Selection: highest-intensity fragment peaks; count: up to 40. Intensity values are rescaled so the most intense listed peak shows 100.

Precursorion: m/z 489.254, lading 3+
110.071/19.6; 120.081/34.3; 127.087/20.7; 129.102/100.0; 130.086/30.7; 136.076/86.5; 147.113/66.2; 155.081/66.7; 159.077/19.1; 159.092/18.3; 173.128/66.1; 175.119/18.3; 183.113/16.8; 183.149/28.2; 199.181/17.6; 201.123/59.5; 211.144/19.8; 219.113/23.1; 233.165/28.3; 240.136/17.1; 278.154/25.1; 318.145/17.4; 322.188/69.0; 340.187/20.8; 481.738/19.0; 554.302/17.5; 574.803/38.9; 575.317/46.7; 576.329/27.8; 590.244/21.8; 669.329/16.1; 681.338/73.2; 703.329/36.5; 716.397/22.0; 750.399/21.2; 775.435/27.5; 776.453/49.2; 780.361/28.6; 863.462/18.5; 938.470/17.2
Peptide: [Delta:H(2)C(2)]-AGYPLEKPFDFR
Posterior probability: 0.85
Other contenders: none found
Modified residues: an acetaldehyde adduct on the N-terminus
Calculated mass: 1464.7402 Da
Backbone bonds with an ion: 7 of 11
Protein's organism: Mus musculus
Neutral mass: 1464.740 Da
Residues the ladder does not order: A1-G2, P4-L5, E6-K7, P8-F9
Labelled peaks: 175.119 [y1] | 322.188 [y2] | 219.113 [y3(2+)] | 681.338 [y5] | 938.470 [y7] | 574.803 [y9(2+)] | 155.081 [b2] | 318.145 [b3] | 127.087 [a2] | 340.187 [int(PLE)] | 120.081 [immonium F] | 136.076 [immonium Y]

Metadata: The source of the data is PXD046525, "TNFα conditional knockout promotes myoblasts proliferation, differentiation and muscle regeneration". The specimen is from Mus musculus. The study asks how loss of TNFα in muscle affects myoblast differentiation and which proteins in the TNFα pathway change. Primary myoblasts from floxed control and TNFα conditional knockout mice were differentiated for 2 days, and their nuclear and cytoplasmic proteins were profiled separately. Recorded for this sample: material: primary myoblasts; genotype: floxed control (Tnf flox); time: 2 days differentiation; extract: cytoplasmic protein fraction. Proteins were digested with trypsin. Acquisition: HCD on Orbitrap Exploris 480.